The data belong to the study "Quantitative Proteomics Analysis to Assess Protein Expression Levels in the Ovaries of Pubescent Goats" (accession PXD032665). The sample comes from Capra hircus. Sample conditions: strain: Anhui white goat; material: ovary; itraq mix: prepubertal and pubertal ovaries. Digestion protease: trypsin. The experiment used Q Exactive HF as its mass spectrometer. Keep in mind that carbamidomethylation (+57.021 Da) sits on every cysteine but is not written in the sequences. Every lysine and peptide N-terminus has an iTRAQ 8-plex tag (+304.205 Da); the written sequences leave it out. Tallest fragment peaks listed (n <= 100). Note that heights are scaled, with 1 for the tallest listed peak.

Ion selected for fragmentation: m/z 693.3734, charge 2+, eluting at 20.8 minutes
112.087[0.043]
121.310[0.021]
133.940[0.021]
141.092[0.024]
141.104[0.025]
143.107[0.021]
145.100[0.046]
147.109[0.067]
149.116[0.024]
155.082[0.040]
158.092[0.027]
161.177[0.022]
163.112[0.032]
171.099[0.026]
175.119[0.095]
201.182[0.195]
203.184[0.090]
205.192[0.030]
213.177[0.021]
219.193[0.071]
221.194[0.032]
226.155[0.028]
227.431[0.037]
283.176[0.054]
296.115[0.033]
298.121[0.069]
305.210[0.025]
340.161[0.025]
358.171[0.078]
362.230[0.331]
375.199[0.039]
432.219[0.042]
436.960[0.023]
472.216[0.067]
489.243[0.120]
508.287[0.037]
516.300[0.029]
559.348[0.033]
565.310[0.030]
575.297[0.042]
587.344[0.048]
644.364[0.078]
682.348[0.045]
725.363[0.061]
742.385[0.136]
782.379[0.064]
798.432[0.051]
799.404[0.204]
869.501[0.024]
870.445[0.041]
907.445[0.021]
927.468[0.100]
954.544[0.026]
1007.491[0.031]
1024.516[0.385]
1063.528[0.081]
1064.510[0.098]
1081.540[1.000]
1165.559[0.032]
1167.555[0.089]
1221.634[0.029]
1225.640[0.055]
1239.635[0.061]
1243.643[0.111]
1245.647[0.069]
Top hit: GPGAGPGVGGP[Oxidation]SR 0.75 / other 0.25
Fragment matches:
- 1024.52: y12
- 362.23: b1
- 799.40: y9
- 742.39: y8
- 489.24: y5
- 927.47: y11
- 175.12: y1
- 358.17: y3-17
- 644.36: b5
- 472.22: y5-17
- 782.38: y9-17
- 725.36: y8-17
- 798.43: b7
- 587.34: b4
- 112.09: immonium R-17
- 432.22: y4
- 870.45: y10
- 155.08: int. PG
- 375.20: y3
- 559.35: a4
- 1007.49: y12-17
- 516.30: b3
- 158.09: y1-17
- 954.54: b9
- 305.21: cleaved tag